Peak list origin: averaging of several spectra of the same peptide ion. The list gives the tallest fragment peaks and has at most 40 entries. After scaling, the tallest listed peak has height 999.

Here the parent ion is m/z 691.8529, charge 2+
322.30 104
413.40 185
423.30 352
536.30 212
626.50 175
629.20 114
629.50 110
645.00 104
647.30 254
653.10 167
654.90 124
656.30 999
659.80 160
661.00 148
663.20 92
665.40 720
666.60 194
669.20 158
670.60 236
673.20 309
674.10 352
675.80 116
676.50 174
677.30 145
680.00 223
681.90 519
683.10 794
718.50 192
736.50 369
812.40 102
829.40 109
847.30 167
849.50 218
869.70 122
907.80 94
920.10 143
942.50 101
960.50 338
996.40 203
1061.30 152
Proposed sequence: GSEIFIAELTM[+15.9949]R, 99%
Monoisotopic mass: 1381.6912 Da; Share of listed intensity explained: 46%; Cleavages seen: 7 of 11; Protein: Transcriptional activator hap5 (hap5, P79007); Residues: 140-151
Fragment ions:
322.30 104 y2
413.40 185 n/a
423.30 352 y3
536.30 212 y4
626.50 175 n/a
629.20 114 b6-H2O
629.50 110 n/a
645.00 104 n/a
647.30 254 b6 or y5-H2O
653.10 167 n/a
654.90 124 n/a
656.30 999 n/a
659.80 160 n/a
661.00 148 n/a
663.20 92 n/a
665.40 720 y5
666.60 194 y5 M+1
669.20 158 n/a
670.60 236 n/a
673.20 309 n/a
674.10 352 n/a
675.80 116 n/a
676.50 174 n/a
677.30 145 n/a
680.00 223 n/a
681.90 519 n/a
683.10 794 precursor-H2O^2
718.50 192 b7
736.50 369 y6
812.40 102 n/a
829.40 109 b8-H2O
847.30 167 b8
849.50 218 y7
869.70 122 n/a
907.80 94 n/a
920.10 143 n/a
942.50 101 b9-H2O
960.50 338 b9
996.40 203 y8
1061.30 152 n/a

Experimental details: The biological source of the sample is Schizosaccharomyces pombe. Acquired with CID fragmentation. Fragment tolerance: 0.5 m/z.